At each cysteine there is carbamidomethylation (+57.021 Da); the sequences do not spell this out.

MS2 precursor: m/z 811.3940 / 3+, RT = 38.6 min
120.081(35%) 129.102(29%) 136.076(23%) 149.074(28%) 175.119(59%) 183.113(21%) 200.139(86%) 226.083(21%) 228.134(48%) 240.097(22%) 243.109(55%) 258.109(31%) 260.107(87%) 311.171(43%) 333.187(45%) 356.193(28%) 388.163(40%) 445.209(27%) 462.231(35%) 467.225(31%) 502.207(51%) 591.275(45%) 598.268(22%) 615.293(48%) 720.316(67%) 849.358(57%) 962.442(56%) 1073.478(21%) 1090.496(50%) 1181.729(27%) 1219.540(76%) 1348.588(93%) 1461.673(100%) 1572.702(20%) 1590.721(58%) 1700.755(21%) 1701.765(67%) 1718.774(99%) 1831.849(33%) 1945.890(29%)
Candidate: QQVQHNHSNRLSCRPSQEAR
Assignment confidence: very likely, 90%
Modified residues: only the fixed ones
Elemental formula: C96H158N40O33S
Theoretical neutral mass: 2431.1636 Da
Error: -1.4 ppm
Matched intensity: 15%
Backbone bonds with an ion: 5 of 19
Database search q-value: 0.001
Protein: Vomeronasal type-1 receptor 1 (VN1R1, Q9GZP7)
Protein's organism: Homo sapiens
Order not fixed by the main ion series: Q1-V3, Q4-N9, S12-A19
Assigned peaks:
y1	175.119
b2-NH3	240.097
b3	356.193
b4-NH3	467.225
b10(2+)	615.293
b9	1073.478
y9	1090.496
b13-NH3	1572.702

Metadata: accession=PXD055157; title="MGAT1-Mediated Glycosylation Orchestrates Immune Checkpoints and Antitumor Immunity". In terms of species, the sample is from Homo sapiens. Sample details: strain: MDA-MB-468; material: cell lysate; extract: anti-Flag immunopurification, on-bead digest. The digesting enzyme was trypsin. Fragmentation: HCD; instrument: Q Exactive Plus.